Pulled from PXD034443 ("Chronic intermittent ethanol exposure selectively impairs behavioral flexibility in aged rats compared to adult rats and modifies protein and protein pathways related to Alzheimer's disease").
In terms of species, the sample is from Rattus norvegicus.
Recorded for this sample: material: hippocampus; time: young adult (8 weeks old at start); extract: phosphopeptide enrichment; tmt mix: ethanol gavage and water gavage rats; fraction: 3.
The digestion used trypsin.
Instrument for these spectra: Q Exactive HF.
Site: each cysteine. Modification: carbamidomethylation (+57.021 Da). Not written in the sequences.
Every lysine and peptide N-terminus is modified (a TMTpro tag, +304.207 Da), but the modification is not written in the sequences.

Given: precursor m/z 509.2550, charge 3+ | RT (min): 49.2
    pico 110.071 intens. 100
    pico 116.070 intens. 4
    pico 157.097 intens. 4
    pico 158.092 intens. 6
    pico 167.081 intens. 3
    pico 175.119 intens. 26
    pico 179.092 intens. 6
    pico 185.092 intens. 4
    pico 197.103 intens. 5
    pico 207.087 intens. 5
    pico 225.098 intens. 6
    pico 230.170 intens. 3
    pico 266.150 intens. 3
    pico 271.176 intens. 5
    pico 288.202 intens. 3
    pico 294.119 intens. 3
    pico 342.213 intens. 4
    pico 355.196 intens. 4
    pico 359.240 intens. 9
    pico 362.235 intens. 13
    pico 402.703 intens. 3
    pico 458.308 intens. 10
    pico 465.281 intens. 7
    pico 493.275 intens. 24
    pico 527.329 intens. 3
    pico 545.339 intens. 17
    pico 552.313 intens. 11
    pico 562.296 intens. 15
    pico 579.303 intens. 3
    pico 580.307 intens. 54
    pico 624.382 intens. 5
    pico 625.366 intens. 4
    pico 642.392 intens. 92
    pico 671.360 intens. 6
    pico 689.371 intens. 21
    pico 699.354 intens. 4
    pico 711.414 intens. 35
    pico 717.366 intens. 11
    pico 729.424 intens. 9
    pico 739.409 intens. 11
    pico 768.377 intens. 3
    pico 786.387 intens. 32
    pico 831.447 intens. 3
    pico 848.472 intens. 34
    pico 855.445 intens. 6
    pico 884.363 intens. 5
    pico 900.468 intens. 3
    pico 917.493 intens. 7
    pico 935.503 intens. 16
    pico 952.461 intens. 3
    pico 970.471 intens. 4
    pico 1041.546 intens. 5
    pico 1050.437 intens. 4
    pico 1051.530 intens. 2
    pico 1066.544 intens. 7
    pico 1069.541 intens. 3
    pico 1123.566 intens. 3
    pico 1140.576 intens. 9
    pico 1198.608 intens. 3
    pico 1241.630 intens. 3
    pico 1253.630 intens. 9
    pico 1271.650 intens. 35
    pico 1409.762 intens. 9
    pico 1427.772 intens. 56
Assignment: GMSHS(ph)PSVALR
Estimated probability: 99%
Formula: C55[13C]7H106N17[15N]2O21PS; Monoisotopic mass: 1524.7445 Da; Precursor mass error: -0.8 ppm; Explained intensity: 76%; Backbone bonds with an ion: 10 of 10; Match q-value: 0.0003; Protein match: Prospero homeobox 1 (Prox1, A0A8I6A8R7); Species: Rattus norvegicus
Assignments:
ion	m/z
immonium H	110.071
internal PS-CO	157.097
y1-NH3	158.092
internal PS-H2O	167.081
y1	175.119
internal PS	185.092
internal SH-CO	197.103
internal SH-H2O	207.087
internal SH	225.098
y2-NH3	271.176
y2	288.202
y3-NH3	342.213
internal PSVA	355.196
y3	359.240
b1	362.235
y4	458.308
a2	465.281
b2	493.275
y5-H2O	527.329
y5	545.339
a3	552.313
b3-H2O	562.296
b3	580.307
y6-H2O	624.382
y6-NH3	625.366
y6	642.392
a4	689.371
b4-H2O	699.354
y7-H3PO4	711.414
b4	717.366
b5-H3PO4	786.387
y8-H3PO4	848.472
b5	884.363
y9-H3PO4	935.503
b7-H3PO4	970.471
b7-H2O	1050.437
y10-H3PO4	1066.544
b8-H3PO4	1069.541
b9-H3PO4	1140.576